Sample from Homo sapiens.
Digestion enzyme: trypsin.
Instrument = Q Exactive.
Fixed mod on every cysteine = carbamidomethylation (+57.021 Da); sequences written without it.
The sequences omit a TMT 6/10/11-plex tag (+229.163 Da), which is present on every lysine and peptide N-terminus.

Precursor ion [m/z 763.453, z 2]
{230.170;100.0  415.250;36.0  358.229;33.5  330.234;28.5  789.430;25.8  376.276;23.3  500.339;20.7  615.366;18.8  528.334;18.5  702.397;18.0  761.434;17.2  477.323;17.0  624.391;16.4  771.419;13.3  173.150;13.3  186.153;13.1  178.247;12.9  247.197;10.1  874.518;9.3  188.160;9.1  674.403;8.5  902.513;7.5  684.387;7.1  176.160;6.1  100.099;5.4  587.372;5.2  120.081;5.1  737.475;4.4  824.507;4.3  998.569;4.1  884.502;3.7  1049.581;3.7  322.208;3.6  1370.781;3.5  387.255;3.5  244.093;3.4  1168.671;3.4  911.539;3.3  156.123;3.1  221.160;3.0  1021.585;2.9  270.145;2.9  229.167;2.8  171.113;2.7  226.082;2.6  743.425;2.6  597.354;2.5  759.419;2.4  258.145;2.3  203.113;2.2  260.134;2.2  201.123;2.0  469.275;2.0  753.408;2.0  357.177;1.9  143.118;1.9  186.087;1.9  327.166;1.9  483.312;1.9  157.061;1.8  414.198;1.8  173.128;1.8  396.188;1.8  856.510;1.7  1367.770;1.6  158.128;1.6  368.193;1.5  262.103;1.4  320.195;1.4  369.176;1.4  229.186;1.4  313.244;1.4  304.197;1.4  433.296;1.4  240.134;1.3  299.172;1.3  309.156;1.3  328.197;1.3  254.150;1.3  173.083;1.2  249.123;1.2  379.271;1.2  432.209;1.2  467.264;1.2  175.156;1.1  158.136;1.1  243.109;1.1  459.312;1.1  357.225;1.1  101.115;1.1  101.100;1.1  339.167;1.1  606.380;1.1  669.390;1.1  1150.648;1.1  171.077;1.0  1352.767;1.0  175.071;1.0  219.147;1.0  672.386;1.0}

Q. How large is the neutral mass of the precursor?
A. The expression (m/z − 1.00728) × 2 evaluates to 1524.891 Da.

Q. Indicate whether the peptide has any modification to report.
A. The answer is no.

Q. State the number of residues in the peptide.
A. Length: 10 residues.

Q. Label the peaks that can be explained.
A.
376.276 → y1+
477.323 → y2+
624.391 → y3+
737.475 → y4+
824.507 → y5+
911.539 → y6+
998.569 → y7+
1168.671 → y9+
358.229 → b1+
415.250 → b2+
528.334 → b3+
615.366 → b4+
702.397 → b5+
789.430 → b6+
902.513 → b7+
1049.581 → b8+
459.312 → y2-H2O+
606.380 → y3-H2O+
597.354 → b4-H2O+
684.387 → b5-H2O+
771.419 → b6-H2O+
884.502 → b7-H2O+
330.234 → a1+
387.255 → a2+
500.339 → a3+
587.372 → a4+
674.403 → a5+
761.434 → a6+
874.518 → a7+
1021.585 → a8+
143.118 → internal-GL-CO
157.061 → internal-SS-H2O
171.113 → internal-GL
173.128 → internal-LS-CO
175.071 → internal-SS
201.123 → internal-LS
240.134 → internal-GLS-H2O
244.093 → internal-SSS-H2O
249.123 → internal-FT
258.145 → internal-GLS
262.103 → internal-SSS
120.081 → F immonium
230.170 → intact tag

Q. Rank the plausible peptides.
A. QGLSSSIFTK
Match confidence: 99%

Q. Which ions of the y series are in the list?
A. y1, y2, y3, y4, y5, y6, y7 and y9.

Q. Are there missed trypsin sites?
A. No, none.